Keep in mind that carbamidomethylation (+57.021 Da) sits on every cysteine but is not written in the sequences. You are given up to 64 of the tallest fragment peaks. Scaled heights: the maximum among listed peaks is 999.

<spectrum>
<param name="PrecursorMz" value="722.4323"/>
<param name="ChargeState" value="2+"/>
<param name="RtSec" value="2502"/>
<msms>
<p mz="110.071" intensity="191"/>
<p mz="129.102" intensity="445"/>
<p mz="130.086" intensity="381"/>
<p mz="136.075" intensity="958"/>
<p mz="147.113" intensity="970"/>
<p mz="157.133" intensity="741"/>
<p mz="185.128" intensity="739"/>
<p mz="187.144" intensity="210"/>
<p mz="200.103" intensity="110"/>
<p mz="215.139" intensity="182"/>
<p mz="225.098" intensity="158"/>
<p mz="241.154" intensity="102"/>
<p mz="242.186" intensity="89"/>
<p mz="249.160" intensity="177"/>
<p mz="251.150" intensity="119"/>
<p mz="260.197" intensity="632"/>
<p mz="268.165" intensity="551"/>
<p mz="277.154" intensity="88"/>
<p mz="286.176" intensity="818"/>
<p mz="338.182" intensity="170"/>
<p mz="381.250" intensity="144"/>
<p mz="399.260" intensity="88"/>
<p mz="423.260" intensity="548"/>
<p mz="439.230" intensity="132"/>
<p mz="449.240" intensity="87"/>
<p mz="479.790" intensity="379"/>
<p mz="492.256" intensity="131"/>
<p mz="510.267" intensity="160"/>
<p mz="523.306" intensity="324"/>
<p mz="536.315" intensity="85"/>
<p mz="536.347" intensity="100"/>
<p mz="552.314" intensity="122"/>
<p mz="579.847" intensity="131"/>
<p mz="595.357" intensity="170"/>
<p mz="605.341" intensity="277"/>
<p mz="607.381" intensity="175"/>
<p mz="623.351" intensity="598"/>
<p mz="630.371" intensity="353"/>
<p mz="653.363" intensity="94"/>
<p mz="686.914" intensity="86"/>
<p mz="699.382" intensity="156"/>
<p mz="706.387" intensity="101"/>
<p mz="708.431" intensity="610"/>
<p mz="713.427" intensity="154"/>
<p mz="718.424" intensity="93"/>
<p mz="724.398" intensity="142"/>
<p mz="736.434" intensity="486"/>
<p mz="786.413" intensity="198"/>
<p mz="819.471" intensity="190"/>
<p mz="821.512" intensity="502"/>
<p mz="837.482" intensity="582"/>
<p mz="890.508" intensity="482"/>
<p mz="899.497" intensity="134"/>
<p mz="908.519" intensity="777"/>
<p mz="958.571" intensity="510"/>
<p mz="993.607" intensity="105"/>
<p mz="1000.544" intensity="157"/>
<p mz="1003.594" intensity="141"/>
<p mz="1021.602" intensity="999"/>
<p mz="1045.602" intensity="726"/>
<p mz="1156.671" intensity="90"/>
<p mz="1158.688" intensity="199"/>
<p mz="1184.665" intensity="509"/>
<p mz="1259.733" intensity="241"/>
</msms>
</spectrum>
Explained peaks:
y1 +K 147.113
y2 +I 260.197
y3 +Y 423.260
y4 +I 536.347
y5 +A 607.381
y6 +T 708.431
y7 +L 821.512
y8 +H 958.571
y8(2+) 479.790
y9 +S 1045.602
y9(2+) 523.306
y10 +L 1158.688
y10(2+) 579.847
y11 +T 1259.733
y11(2+) 630.371
y12(2+) +L 686.914
b2 +AL 185.128
b3 +T 286.176
b4 +L 399.260
b6 +SH 623.351
b7 +L 736.434
b8 +T 837.482
b9 +A 908.519
b10 +I 1021.602
b11 +Y 1184.665
y1-H2O 129.102
y1-NH3 130.086
y2-H2O 242.186
b3-H2O 268.165
b4-H2O 381.250
b6-H2O 605.341
b7-H2O 718.424
b8-H2O 819.471
b9-H2O 890.508
b10-H2O 1003.594
a2 157.133
a6 595.357
a10 993.607
a11 1156.671
p-H2O(2+) 713.427
internal LT-CO 187.144
internal LT 215.139
internal SH 225.098
internal IY-CO 249.160
internal HL 251.150
internal IY 277.154
internal LSH 338.182
internal TLSH 439.230
internal TAIY 449.240
H immonium 110.071
Y immonium 136.075
Top hit: ALTLSHLTAIYIK
Conf.: 99%
Modifications: none | Chemical formula: C68H114N16O18 | Calculated monoisotopic mass: 1442.8497 Da | Mass error: +0.2 ppm | Neutral mass: 1442.850 Da

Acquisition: This one is from Prevotella intermedia ATCC 25611 = DSM 20706. Enzyme used for proteolysis: trypsin. The mass spectrometer was Orbitrap Fusion Lumos.